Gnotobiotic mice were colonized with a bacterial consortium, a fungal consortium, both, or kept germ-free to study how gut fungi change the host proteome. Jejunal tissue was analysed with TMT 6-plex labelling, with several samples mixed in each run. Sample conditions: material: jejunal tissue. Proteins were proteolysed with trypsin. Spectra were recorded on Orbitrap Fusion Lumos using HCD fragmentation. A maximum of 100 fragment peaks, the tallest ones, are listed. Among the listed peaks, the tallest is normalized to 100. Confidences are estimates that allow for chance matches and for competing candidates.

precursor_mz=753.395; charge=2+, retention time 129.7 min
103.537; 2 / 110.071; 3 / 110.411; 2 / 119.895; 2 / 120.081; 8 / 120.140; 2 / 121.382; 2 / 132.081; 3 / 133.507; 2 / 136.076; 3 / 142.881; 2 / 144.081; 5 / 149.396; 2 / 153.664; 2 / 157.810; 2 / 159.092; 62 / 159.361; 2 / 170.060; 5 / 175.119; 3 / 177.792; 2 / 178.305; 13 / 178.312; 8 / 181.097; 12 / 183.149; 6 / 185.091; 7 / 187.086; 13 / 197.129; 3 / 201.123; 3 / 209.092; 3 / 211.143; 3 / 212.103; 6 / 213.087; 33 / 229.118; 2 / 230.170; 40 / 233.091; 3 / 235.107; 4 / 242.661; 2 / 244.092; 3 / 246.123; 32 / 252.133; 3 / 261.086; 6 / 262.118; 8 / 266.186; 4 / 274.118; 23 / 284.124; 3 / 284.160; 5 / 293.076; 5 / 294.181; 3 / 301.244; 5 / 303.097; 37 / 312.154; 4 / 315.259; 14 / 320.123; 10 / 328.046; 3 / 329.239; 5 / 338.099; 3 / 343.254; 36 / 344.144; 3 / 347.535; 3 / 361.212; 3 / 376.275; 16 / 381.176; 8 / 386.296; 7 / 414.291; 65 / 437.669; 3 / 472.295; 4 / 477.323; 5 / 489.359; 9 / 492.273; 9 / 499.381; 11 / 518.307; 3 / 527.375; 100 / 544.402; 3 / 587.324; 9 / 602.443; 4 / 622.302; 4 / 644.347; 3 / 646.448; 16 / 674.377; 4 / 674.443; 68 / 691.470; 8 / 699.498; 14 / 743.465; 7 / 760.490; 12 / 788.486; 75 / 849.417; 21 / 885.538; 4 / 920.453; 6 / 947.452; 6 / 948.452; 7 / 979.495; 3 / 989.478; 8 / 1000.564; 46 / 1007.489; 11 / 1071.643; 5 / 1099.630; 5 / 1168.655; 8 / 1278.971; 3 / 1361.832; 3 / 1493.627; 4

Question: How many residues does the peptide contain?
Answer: Residues: 11.

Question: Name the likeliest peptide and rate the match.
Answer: (tmt)-LALFNPDVSWD
Est. probability: 99%
Alternative assignments: n/a

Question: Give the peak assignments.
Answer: [(120.081, "Imm-F"), (159.092, "Imm-W"), (185.091, "int PD-CO"), (212.103, "int NP"), (213.087, "int PD"), (230.170, "whole tag"), (246.123, "int SW-CO"), (262.118, "int FN"), (274.118, "int SW"), (312.154, "int PDV"), (315.259, "a1"), (320.123, "y2"), (343.254, "b1"), (386.296, "a2"), (414.291, "b2"), (499.381, "a3"), (527.375, "b3"), (646.448, "a4"), (674.443, "b4"), (760.490, "a5"), (788.486, "b5"), (885.538, "b6"), (1000.564, "b7"), (1071.643, "a8"), (1099.630, "b8"), (1168.655, "b9-H2O")]

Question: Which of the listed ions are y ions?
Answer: y2.

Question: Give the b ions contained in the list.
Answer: b1, b2, b3, b4, b5, b6, b7 and b8.